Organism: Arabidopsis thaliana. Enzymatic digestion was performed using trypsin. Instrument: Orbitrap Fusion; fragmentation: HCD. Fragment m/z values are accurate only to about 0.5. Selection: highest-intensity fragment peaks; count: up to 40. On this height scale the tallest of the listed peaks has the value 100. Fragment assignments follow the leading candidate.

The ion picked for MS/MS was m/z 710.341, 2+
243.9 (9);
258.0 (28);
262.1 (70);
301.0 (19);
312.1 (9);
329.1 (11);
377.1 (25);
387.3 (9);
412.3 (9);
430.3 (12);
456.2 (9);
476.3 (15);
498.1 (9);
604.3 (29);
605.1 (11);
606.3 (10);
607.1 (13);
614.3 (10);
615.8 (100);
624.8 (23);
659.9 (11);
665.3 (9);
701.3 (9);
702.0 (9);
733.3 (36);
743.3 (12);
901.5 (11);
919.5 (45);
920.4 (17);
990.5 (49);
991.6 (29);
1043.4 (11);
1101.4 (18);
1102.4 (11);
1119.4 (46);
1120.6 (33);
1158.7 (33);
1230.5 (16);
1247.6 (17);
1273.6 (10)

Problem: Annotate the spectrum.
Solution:
  262.1 y2 +DK
  377.1 y3 +D
  476.3 y4 +V
  604.3 y5 +K
  733.3 y6 +E
  919.5 y7 +W
  990.5 y8 +A
  1119.4 y9 +E
  1247.6 y10 +Q
  659.9 y11++ +A
  301.0 b3 +TAQ
  430.3 b4 +E
  1043.4 b9
  1158.7 b10 +D
  1273.6 b11 +D
  901.5 y7-H2O
  1101.4 y9-H2O
  1230.5 y10-NH3
  412.3 b4-H2O
  701.3 precursor-H2O++
  605.1 y5 iso1
  920.4 y7 iso1
  991.6 y8 iso1
  1102.4 y9-H2O iso1
  1120.6 y9 iso1

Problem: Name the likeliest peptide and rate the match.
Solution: TAQEAWEKVDDK - very high, 99%

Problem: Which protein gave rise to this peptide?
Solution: Protein CURVATURE THYLAKOID 1B, chloroplastic (CURT1B, Q8LCA1), residues 89 to 100.

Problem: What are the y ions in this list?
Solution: y2, y3, y4, y5, y6, y7, y8, y9, y10 and y11.